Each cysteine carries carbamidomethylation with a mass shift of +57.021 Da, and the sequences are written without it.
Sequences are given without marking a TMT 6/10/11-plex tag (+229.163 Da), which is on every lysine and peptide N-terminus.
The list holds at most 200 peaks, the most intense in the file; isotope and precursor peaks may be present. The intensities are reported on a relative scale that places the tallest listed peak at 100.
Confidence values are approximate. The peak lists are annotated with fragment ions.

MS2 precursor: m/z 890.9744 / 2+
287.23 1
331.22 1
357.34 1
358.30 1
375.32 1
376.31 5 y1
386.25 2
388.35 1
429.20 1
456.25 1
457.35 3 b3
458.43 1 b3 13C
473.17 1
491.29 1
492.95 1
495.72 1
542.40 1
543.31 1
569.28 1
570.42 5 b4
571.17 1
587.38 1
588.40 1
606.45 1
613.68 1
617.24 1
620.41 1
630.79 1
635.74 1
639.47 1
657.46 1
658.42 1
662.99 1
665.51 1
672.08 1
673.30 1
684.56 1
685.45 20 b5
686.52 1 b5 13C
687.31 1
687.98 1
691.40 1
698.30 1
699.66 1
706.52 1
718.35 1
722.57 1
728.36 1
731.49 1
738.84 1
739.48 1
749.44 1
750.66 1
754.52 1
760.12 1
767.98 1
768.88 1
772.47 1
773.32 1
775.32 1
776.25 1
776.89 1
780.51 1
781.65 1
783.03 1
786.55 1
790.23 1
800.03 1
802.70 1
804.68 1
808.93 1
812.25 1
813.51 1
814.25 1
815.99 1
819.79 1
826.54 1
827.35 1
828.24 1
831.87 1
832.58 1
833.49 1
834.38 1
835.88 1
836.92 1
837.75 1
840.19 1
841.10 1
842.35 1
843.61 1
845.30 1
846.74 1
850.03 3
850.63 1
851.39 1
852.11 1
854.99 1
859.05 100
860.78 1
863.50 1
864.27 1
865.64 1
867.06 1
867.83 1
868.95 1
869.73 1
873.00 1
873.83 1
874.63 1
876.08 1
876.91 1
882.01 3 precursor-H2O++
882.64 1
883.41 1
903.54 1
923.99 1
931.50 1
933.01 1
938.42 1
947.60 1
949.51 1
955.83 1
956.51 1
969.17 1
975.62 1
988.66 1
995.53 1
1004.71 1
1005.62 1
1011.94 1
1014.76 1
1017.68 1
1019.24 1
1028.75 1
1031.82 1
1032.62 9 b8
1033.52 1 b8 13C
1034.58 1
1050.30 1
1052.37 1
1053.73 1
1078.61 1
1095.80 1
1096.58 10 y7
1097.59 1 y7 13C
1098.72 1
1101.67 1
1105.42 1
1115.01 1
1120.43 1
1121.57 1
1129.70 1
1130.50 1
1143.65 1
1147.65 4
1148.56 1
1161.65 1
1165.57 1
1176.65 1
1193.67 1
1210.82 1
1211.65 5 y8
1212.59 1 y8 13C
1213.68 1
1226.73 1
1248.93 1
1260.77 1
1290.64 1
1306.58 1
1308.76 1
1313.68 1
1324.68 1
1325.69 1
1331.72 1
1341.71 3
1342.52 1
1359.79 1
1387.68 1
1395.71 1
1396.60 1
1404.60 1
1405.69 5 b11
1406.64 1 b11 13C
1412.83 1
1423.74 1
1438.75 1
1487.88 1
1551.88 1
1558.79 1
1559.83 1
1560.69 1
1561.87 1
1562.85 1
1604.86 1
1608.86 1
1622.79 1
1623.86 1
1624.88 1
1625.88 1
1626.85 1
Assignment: GVAIN(deam)M(ox)VTEEDK (prob. 99%)
Mods: deamidation on N5 and oxidation on M6; Formula: C70[13C]8H131N15[15N]2O27S; Error: +0.7 ppm; Explained intensity: 30%; Bonds covered: 5 of 11; Protein: Eukaryotic initiation factor 4A-I (EIF4A1, P60842); Location: 370-381; Protein's organism: Homo sapiens; Measured neutral mass: 1779.934 Da; Residues whose order the peaks leave open: G1-A3, M6-T8, E9-D11

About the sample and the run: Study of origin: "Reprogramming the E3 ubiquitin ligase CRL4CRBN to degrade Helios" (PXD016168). The sample originates from Homo sapiens. Sample details: run type: fraction series; strain: Jurkat; material: cells; health: T-cell acute lymphoblastic leukemia cell line; time: 4 hours; tmt channels: vehicle (DMSO) x3, ALV1 1 µM, ALV2 1 µM; fraction: 22. Peptides were produced with trypsin as the protease. Instrument = Orbitrap Fusion Lumos; fragmentation = CID. Expect fragment mass errors of up to 0.5 m/z.